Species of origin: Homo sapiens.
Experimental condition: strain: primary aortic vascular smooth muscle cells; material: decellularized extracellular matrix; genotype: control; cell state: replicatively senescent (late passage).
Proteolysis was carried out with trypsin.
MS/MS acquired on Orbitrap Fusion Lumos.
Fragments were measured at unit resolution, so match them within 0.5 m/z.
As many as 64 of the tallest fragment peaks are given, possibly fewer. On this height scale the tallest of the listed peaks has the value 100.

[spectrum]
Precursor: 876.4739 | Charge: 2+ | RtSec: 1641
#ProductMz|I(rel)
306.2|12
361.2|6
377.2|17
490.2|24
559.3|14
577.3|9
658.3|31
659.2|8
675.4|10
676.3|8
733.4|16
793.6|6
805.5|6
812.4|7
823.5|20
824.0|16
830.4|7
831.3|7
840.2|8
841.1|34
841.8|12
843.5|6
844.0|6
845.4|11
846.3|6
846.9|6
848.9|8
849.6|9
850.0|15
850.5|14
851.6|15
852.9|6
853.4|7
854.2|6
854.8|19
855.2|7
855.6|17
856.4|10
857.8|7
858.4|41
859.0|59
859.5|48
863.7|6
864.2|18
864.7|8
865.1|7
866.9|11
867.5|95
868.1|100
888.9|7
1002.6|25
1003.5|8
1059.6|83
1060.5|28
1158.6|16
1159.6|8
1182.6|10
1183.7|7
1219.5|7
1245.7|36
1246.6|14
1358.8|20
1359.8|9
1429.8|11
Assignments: y3 (361.2) | y9 (1002.6) | y10 (1059.6) | y11 (1158.6) | y12 (1245.7) | y13 (1358.8) | y14 (1429.8) | y15 2+ (812.4) | b2-NH3 (306.2) | b3-NH3 (377.2) | b4-NH3 (490.2) | b5-NH3 (577.3) | b6-H2O (675.4) | b7-NH3 (733.4) | b8-NH3 (830.4) | prec-H2O 2+ (867.5) | y9 iso1 (1003.5) | y10 iso1 (1060.5) | y12 iso1 (1246.6) | y13 iso1 (1359.8)
Putative peptide: QH[+57.0215]ALSVGPQTTTLSVR - 0.75
Neutral mass: 1750.933 Da